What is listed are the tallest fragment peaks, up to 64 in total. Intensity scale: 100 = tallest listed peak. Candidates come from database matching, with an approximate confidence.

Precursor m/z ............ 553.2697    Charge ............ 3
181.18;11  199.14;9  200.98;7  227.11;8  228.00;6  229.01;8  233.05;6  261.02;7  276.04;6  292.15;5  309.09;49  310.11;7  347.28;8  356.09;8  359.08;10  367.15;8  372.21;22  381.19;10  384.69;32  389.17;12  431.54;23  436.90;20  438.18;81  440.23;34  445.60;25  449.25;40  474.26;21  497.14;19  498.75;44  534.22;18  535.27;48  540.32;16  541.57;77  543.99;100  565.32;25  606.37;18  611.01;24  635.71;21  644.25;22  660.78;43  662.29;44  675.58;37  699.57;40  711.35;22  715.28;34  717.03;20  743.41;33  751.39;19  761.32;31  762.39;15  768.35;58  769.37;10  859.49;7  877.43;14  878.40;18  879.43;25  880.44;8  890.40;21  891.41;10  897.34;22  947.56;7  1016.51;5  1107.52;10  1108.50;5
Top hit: FLQDGTVEGC(+57.02)LEQR(+6.02)
Estimated probability: 0.99
Modified residues: carbamidomethylation on C10 and a heavy SILAC label on R14
Formula: C63[13C]6H110N20O25S
Precursor error: -0.0 ppm
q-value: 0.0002
Protein's organism: Homo sapiens
Measured neutral mass: 1656.787 Da
Order not fixed by the main ion series: F1-L2, D4-T6
Annotated peaks: y3 (438.18); y6 (768.35); y2 (309.09); y8^2 (498.75); b6 (662.29); y12^2 (699.57); y7^2 (449.25); b12^2 (675.58); y6^2 (384.69); b7 (761.32); b8^2 (445.60); b11^2 (611.01); b6-18 (644.25); y7 (897.34); y5 (711.35); b7-18^2 or b3-17 (372.21); b9^2 (474.26); b8 (890.40); y11^2 (635.71); b8-18^2 (436.90); y6-17 (751.39); y4-17 (534.22); y9-18^2 (540.32); b7+i (762.39); b3 (389.17); y1 (181.18); b7^2 (381.19); b10 (1107.52); y6+i (769.37); b8+i (891.41); y5^2 (356.09); b9 (947.56); b2 (261.02); y4^2 (276.04); a2 (233.05); y2-17 (292.15); b10+i (1108.50)

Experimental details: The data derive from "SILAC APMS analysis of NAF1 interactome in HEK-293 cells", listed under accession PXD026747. The sample is from Homo sapiens. Affinity purification of GFP-tagged H/ACA RNP proteins (NAF1, NHP2, GAR1) from inducible HEK293 cells with SILAC labelling against control cells without the tagged protein. The aim is to map the interactome and the assembly intermediates of box H/ACA RNPs. SILAC (light/medium/heavy) GFP-Trap IP, SDS-PAGE, ten gel slices, in-gel trypsin digestion, nanoLC on LTQ Orbitrap Elite, CID in ion trap. Sample conditions: strain: Flp-In T-REx 293; material: cells; time: 3 h induction. The enzyme used for digestion was trypsin. Measured on LTQ Orbitrap Elite. Fragment m/z values are accurate only to about 0.5.